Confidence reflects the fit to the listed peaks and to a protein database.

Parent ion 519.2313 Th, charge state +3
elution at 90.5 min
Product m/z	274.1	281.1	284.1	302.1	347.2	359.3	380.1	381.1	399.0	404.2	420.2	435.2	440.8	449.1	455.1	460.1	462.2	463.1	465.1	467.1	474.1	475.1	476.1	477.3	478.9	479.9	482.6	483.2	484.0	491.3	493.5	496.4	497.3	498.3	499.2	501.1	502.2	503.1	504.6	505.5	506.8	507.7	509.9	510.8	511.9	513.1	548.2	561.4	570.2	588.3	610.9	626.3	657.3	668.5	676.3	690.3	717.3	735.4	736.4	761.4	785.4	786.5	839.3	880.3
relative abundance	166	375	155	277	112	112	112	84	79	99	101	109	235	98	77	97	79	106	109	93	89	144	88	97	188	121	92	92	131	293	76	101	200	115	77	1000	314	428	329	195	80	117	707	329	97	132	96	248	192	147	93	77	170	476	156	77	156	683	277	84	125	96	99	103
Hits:
1. GYDVLQYFEM(ox)M(ox)K	almost certain, 99%
Elemental formula: C70H102N14O22S2 | Calculated monoisotopic mass: 1554.6735 Da | Mass error: -0.9 ppm | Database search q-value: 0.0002 | Protein match: Formate dehydrogenase-O major subunit (fdoG, P32176) | Protein positions: 534-545 | Species: Escherichia coli | Order not shown by the fragments: G1-Y2, E9-K12
Assigned peaks: 570.2 = y4; 717.3 = y5; 880.3 = y6; 440.8 = y6^2+; 504.6 = y7^2+; 561.4 = y8^2+; 610.9 = y9^2+; 668.5 = y10^2+; 435.2 = b4; 548.2 = b5; 676.3 = b6; 839.3 = b7; 420.2 = b7^2+

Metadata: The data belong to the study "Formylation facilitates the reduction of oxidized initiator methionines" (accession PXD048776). The sample was taken from Escherichia coli. Sample details: method: C18 nanoLC, Orbitrap Fusion Lumos, positive mode, DDA CID. Digestion of the proteins employed trypsin. Acquired with CID fragmentation. Low-resolution MS/MS; allow 0.5 m/z on fragment masses.